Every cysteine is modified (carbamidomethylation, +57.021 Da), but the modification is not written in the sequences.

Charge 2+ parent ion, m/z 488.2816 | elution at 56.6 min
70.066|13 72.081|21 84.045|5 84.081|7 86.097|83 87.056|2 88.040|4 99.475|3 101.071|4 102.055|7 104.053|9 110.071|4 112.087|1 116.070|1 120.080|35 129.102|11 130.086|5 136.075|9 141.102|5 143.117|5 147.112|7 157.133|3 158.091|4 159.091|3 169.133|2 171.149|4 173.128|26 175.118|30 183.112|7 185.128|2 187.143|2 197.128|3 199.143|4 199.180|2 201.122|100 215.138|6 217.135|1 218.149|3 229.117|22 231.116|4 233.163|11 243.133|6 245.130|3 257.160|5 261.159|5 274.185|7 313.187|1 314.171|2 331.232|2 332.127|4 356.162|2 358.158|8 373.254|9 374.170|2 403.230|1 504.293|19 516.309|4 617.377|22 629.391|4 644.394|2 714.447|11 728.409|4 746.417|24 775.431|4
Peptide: SLMEALLAK (98%)
Chemical formula: C43H78N10O13S
Monoisotopic mass: 974.5471 Da
Precursor mass error: +1.6 ppm
Explained intensity: 45%
Backbone bonds with an ion: 5 of 8
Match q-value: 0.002
Source protein: AB hydrolase-1 domain-containing protein (PTTT1_LOCUS54450, A0A8J9X9G7)
Location: 156-164
Identified fragments: y_1 at 147.112, y_2 at 218.149, y_3 at 331.232, y_6 at 644.394, y_7 at 775.431, b_2 at 201.122, y_1-H2O at 129.102, y_1-NH3 at 130.086, b_2-H2O at 183.112, a_2 at 173.128, int(EAL) at 314.171, int(MEA) at 332.127, int(LME-H2O) at 356.162, int(LME) at 374.170, E-H2O immonium at 84.045, K-NH3 immonium at 84.081, L/I immonium at 86.097, E immonium at 102.055, M immonium at 104.053
Probably mixed in: DLELMVVR/2 at m/z 487.77, with y_1 at 175.118, b_2 at 229.117, y_2 at 274.185, b_3 at 358.158, y_3 at 373.254, y_4 at 504.293, y_5 at 617.377, y_6 at 746.417

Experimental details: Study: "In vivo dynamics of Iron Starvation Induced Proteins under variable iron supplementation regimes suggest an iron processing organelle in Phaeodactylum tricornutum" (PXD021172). Source organism: Phaeodactylum tricornutum. Sample conditions: material: cells. Cleavage enzyme: trypsin. MS used: Q Exactive Plus.